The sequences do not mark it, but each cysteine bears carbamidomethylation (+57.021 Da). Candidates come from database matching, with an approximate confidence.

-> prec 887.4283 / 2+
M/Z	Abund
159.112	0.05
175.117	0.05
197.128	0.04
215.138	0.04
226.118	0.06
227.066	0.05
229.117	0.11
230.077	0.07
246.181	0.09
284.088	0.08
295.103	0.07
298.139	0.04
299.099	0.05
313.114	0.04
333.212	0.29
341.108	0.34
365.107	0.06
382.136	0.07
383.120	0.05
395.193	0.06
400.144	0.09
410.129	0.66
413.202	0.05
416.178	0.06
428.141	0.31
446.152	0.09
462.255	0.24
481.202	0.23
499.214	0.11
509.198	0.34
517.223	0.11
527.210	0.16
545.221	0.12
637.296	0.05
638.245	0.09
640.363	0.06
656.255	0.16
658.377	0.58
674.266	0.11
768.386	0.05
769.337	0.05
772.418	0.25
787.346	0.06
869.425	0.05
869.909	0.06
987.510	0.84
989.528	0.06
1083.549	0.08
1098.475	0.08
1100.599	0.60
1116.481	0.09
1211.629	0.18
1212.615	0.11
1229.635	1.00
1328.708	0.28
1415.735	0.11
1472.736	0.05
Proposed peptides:
1. EN[+0.9840]GGSVELTNNPVESVK - probable, 95%
Elemental formula: C73H120N20O31; Calculated mass: 1772.8428 Da; Error: -0.4 ppm; Intensity explained: 72%; Backbone bonds with an ion: 10 of 16; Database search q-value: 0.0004; Protein: Ornithine carbamoyltransferase (argF, O67607); Species: Aquifex aeolicus; Observed mass: 1772.842 Da; Order not fixed by the main ion series: E1-G4, T9-N10, P12-V13, V16-K17
What each peak is: y11 = 1229.64, y9 = 987.51, y10 = 1100.60, y6 = 658.38, b4-18 = 341.11, b5-18 = 428.14, y3 = 333.21, y12 = 1328.71, y7 = 772.42, y4 = 462.26, y11-18 = 1211.63, b7-18 = 656.26, b6-18 = 527.21, b6 = 545.22, y13 = 1415.74, y11-17 = 1212.62, VE internal = 229.12, b7 = 674.27, a6 = 517.22, b5 = 446.15, y2 = 246.18, b11 = 1116.48, b11-18 = 1098.48, b3-18 = 284.09, N[+0.9840]GG internal = 230.08, b8 = 787.35, y6-18 = 640.36, b2-18 = 227.07, PVES internal = 413.20, b8-18 = 769.34, LT internal = 215.14, PV internal = 197.13

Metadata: Species: Aquifex aeolicus. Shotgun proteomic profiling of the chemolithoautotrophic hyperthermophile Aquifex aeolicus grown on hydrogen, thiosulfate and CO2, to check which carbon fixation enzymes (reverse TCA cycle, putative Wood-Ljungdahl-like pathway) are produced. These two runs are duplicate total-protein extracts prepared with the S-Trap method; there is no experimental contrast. The sample: strain: VF5; material: cells; medium: SME mineral medium with thiosulfate under H2/CO2; time: late exponential phase; extract: total protein extract (5% SDS), S-Trap digestion. Digestion enzyme: trypsin. MS/MS on Q Exactive, fragmentation by HCD.